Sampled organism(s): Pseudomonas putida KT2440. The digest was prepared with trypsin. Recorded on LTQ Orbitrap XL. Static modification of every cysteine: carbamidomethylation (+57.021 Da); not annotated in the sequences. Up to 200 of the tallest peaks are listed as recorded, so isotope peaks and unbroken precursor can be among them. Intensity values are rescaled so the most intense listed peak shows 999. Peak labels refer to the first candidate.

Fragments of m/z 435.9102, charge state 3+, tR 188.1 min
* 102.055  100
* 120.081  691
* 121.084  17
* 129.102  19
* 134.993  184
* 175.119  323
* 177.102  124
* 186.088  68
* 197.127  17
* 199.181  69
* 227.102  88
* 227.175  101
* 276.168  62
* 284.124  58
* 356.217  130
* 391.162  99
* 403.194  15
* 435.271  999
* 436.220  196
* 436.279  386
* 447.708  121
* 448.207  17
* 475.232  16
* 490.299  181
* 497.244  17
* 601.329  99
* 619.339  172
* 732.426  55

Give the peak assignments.
F immonium at 120.081, y1 at 175.119, y4 at 490.299, y5 at 619.339, E immonium at 102.055, y5-H2O at 601.329, b2 at 186.088, y2 at 276.168, y6 at 732.426, F immonium M+1 at 121.084, b5 at 475.232

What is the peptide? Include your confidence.
ANAAFVLETLTR
How sure: confident

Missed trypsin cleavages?
No missed cleavages.